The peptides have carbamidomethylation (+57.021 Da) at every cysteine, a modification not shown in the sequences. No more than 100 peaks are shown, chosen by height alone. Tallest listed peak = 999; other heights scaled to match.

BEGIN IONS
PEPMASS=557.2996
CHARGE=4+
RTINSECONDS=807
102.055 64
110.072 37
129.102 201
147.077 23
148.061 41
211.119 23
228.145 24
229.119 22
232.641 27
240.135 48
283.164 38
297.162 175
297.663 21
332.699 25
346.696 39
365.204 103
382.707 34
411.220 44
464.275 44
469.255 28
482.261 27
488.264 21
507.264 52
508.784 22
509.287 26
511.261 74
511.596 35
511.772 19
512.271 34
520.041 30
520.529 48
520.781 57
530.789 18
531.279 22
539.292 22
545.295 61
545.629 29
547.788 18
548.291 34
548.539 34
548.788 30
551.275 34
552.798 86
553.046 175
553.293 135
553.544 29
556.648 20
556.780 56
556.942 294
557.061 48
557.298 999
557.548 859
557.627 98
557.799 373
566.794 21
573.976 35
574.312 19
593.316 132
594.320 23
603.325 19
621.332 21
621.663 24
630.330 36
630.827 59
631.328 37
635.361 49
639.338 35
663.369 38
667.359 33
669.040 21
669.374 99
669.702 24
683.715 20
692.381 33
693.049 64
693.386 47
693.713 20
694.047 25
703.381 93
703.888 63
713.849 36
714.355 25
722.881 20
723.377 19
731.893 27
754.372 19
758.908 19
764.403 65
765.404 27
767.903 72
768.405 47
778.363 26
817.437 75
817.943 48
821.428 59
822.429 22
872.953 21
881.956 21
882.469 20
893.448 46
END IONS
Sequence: ARHVEVEKQQKEEKNRAF (high, 99%)
PTMs: none | Monoisotopic mass: 2225.1665 Da | Precursor error: +1.2 ppm | Bond coverage: 13 of 17 | Source protein: E3 SUMO-protein ligase ZNF451 (ZNF451, Q9Y4E5) | Organism: Homo sapiens | Order taken from the database: A1-R2, N15-F18
Fragment ions:
  102.055 imm(E)
  110.072 imm(H)
  211.119 b2-NH3
  228.145 b2
  229.119 VE internal
  232.641 b4(2+)
  297.162 b5(2+)
  297.663 b5(2+) isotope
  346.696 b6(2+)
  365.204 b3
  382.707 y6(2+)
  411.220 b7(2+)
  464.275 b4
  469.255 y11(3+)
  488.264 b12(3+)
  507.264 y4
  512.271 y12(3+)
  530.789 b9-NH3(2+)
  531.279 b13(3+)
  539.292 b9(2+)
  545.295 y13(3+)
  545.629 y13(3+) isotope
  552.798 prec-H2O(4+)
  553.046 prec-NH3(4+)
  553.293 prec-NH3(4+) isotope
  553.544 prec-NH3(4+) 2nd isotope
  557.298 prec(4+)
  557.548 prec(4+) isotope
  557.799 prec(4+) 2nd isotope
  566.794 y9-NH3(2+)
  573.976 b14(3+)
  574.312 b14(3+) isotope
  593.316 b5
  594.320 b5 isotope
  603.325 b10(2+)
  621.332 y15(3+)
  621.663 y15(3+) isotope
  630.330 y10-H2O(2+)
  630.827 y10-NH3(2+)
  631.328 y10-NH3(2+) isotope
  635.361 y5
  639.338 y10(2+)
  692.381 b6
  703.381 y11(2+)
  703.888 y11(2+) isotope
  722.881 b12-H2O(2+)
  723.377 b12-H2O(2+) isotope
  731.893 b12(2+)
  758.908 y12-H2O(2+)
  764.403 y6
  765.404 y6 isotope
  767.903 y12(2+)
  768.405 y12(2+) isotope
  817.437 y13(2+)
  817.943 y13(2+) isotope
  821.428 b7
  822.429 b7 isotope
  872.953 y14-H2O(2+)
  881.956 y14(2+)
  893.448 y7

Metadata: The sample derives from Homo sapiens. Sample conditions: material: prefrontal cortex, sarkosyl-insoluble filament extract; clinical group: FTLD-TDP type C; extract: sarkosyl-insoluble, chymotrypsin digest; fraction: 2. The protease here was chymotrypsin. Spectra were acquired by HCD fragmentation; the instrument was Q Exactive Plus.